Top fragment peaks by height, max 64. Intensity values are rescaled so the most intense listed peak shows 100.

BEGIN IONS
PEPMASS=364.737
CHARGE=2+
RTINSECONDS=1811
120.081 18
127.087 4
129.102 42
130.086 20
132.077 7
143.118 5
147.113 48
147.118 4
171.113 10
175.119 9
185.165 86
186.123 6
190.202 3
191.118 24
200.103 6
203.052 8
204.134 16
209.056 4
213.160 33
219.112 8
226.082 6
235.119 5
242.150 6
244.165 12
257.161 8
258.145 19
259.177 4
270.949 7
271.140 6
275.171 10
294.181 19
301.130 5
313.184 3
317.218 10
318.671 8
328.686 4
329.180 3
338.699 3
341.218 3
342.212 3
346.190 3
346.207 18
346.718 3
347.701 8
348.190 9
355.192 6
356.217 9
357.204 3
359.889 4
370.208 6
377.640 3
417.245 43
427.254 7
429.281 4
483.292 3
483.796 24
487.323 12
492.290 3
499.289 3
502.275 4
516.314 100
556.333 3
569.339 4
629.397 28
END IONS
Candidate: VLVAAQK
Probability correct: 99%
Chemical formula: C33H61N9O9; Theoretical neutral mass: 727.4592 Da; Intensity explained: 61%; Cleavages seen: 6 of 6; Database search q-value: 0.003; Protein match: Protein GVP36 (CAALFM_C111120CA, Q59WJ7); Species: Candida albicans; Observed mass: 727.459 Da; Residues the ladder does not order: none
Fragment assignments: y1 = 147.11 | y2 = 275.17 | y3 = 346.21 | y4 = 417.25 | y5 = 516.31 | y6 = 629.40 | b2 = 213.16 | y1-H2O = 129.10 | y1-NH3 = 130.09 | y2-H2O = 257.16 | y2-NH3 = 258.15 | y3-NH3 = 329.18 | y5-NH3 = 499.29 | a2 = 185.17 | int VA-CO = 143.12 | int VA = 171.11 | int AQ = 200.10 | int VAA = 242.15 | int AAQ = 271.14 | int VAAQ = 370.21

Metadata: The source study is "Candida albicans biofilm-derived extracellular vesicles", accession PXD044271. Organism: Candida albicans. Sample conditions: strain: SC5314; material: biofilm-derived extracellular vesicles; medium: RPMI 1640 with HEPES; time: 48 h biofilm growth. Digestion enzyme: trypsin. Tandem mass spectra were obtained on Q Exactive HF.